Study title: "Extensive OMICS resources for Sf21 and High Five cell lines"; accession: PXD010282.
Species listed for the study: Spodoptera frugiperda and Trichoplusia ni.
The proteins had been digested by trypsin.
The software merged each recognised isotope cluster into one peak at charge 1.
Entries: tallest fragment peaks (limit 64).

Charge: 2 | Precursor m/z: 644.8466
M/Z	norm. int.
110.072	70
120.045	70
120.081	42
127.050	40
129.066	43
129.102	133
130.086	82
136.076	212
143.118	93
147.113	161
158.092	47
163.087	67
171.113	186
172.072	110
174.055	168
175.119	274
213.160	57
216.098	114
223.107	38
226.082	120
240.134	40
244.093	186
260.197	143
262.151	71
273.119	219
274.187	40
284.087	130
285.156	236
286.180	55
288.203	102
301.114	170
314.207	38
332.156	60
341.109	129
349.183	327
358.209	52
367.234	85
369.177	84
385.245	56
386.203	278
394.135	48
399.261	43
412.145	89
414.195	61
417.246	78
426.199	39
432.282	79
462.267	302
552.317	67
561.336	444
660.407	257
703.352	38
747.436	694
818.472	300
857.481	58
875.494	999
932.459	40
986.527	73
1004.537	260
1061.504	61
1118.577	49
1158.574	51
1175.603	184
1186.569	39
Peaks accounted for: y1 = 175.119, y2 = 262.151, y3 = 349.183, y4 = 462.267, y5 = 561.336, y6 = 660.407, y7 = 747.436, y8 = 818.472, y9 = 875.494, y10 = 1004.537, y11 = 1118.577, y12 = 1175.603, b2 = 171.113, b3 = 285.156, b4 = 414.195, y1-NH3 = 158.092, y3-NH3 = 332.156, y9-H2O = 857.481, y10-H2O = 986.527, y12-NH3 = 1158.574, a2 = 143.118, a4 = 386.203, internal GA = 129.066, internal GN = 172.072, internal VI = 213.160, internal GAS = 216.098, internal NE-H2O = 226.082, internal NE = 244.093, internal GNE = 301.114, internal SVVI = 399.261
Proposed peptide: LGNEGASVVISSR
Estimated probability: 99%
Chemical formula: C53H93N17O20 | Calculated monoisotopic mass: 1287.6783 Da | Error: +0.3 ppm | Explained intensity: 68% | Backbone bonds with an ion: 12 of 12 | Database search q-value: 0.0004 | Source protein: SFRICE_000871 (LOC118272874, A0A2H1VNY5) | Protein positions: 54-66 | Precursor neutral mass: 1287.679 Da | Order not fixed by the main ion series: none